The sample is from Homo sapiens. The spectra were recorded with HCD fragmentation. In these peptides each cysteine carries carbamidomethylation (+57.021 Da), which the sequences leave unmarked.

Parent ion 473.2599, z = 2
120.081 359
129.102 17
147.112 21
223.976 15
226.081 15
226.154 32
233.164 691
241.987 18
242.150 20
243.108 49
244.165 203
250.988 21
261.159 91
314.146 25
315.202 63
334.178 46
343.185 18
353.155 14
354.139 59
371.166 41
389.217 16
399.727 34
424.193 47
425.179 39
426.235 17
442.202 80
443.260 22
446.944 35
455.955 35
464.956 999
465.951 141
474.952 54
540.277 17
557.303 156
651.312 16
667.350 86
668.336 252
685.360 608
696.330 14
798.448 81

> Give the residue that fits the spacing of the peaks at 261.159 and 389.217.
The gap is 128.058, which matches glutamine (Q), residue mass 128.059.

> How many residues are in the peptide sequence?
Number of residues: 8.

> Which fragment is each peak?
147.112 = y1, 244.165 = y2, 315.202 = y3, 443.260 = y4, 557.303 = y5, 685.360 = y6, 343.185 = y6 2+, 798.448 = y7, 399.727 = y7 2+, 261.159 = b2, 389.217 = b3, 129.102 = y1-H2O, 226.154 = y2-H2O, 426.235 = y4-NH3, 540.277 = y5-NH3, 668.336 = y6-NH3, 233.164 = a2, 242.150 = internal IQ, 243.108 = internal QN, 314.146 = internal NQA, 371.166 = internal QNQ, 442.202 = internal QNQA, 120.081 = F immonium

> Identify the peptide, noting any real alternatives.
FIQNQAPK (99%)

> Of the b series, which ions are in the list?
b2 and b3.

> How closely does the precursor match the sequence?
Calculated m/z: 473.2613; error: -2.9 ppm.

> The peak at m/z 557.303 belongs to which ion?
Identity of m/z 557.303: y5 - the last 5 residues (NQAPK), charge 1+.

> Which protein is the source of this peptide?
Ubiquitin carboxyl-terminal hydrolase 25 (USP25, Q9UHP3), residues 811 to 818.